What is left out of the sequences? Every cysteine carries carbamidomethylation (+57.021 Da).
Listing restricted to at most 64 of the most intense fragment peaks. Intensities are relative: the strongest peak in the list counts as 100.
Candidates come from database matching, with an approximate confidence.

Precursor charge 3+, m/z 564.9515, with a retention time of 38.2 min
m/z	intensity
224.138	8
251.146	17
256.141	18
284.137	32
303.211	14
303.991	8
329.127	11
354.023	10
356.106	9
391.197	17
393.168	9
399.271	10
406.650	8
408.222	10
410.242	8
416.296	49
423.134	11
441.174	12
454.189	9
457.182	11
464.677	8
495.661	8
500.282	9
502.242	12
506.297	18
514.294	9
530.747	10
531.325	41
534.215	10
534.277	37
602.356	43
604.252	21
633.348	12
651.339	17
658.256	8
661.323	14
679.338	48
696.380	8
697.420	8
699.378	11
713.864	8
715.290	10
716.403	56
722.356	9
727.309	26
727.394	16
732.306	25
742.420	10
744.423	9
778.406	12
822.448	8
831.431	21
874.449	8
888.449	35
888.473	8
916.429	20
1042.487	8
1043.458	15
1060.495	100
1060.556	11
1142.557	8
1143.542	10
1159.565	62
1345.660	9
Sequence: HLPWVGDGDNADIKR
ID confidence: 99%
Modifications: none; Molecular formula: C74H113N23O23; Intensity explained: 56%; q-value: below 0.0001; Stretches of unproven order: K14-R15
Assignments:
251.146	b2
256.141	internal PW-CO
284.137	internal PW
303.211	y2
399.271	y3-NH3
416.296	y3
502.242	y9++
514.294	y4-NH3
530.747	y10++
531.325	y4
534.277	b4
602.356	y5
633.348	b5
699.378	y6-NH3
716.403	y6
778.406	y14++
831.431	y7
888.449	y8
1042.487	y10-H2O
1043.458	y10-NH3
1060.495	y10
1142.557	y11-NH3
1159.565	y11
1345.660	y12

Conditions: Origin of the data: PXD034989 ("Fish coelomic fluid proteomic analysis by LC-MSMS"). The protein sample was treated with trypsin for digestion. The measurements were made on timsTOF Pro.